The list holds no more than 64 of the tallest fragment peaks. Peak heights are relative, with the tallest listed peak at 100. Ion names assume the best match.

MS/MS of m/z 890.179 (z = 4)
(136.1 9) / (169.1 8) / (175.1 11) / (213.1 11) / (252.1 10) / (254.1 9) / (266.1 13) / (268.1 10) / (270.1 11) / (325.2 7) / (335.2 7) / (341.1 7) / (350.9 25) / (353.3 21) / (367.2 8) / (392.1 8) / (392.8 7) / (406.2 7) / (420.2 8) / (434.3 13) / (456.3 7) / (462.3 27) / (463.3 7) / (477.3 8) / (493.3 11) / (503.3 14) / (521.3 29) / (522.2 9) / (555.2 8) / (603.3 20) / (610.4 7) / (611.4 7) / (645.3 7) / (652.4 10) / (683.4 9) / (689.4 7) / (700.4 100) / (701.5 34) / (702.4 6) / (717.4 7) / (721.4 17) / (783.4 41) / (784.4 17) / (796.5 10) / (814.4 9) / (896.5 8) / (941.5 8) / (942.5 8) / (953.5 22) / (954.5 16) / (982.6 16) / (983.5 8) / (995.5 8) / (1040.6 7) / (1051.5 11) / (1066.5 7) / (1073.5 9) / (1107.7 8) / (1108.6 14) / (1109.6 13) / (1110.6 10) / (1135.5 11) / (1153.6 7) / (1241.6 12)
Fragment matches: no assignments
Shortlist: unidentified
Observed mass: 3556.687 Da

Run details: Species sampled: Mus musculus. Instrument of acquisition: Orbitrap Fusion Lumos. The fragment scans are low resolution (about ±0.5 m/z).